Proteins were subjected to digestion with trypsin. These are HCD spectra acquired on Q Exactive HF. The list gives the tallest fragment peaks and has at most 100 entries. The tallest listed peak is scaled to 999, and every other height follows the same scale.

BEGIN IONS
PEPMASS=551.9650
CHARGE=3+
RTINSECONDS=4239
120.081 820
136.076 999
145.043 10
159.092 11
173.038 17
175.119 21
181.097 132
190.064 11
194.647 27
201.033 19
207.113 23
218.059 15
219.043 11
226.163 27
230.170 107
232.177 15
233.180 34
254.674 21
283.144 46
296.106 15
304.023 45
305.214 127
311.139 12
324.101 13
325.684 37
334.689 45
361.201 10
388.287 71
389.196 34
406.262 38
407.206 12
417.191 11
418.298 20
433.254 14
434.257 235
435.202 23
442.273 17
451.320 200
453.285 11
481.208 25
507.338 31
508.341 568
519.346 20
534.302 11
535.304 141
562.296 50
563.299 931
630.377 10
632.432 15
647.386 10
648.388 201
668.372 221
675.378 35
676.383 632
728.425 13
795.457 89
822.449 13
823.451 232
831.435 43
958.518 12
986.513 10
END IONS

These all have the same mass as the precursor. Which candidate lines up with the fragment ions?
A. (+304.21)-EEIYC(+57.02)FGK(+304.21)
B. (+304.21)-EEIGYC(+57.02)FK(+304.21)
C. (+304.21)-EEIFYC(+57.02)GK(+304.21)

Answer: C
Count the b and y ions that match: 7 for A, 5 for B and 12 for C.

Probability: 0.99
Interpreted peaks:
451.320: y1
226.163: y1++
508.341: y2
254.674: y2++
668.372: y3
334.689: y3++
831.435: y4
434.257: b1
563.299: b2
676.383: b3
823.451: b4
986.513: b5
406.262: a1
535.304: a2
648.388: a3
795.457: a4
958.518: a5
190.064: int. C(+57.02)G-CO
218.059: int. C(+57.02)G
283.144: int. FY-CO
296.106: int. YC(+57.02)-CO
311.139: int. FY
324.101: int. YC(+57.02)
120.081: immonium F
136.076: immonium Y
305.214: intact tag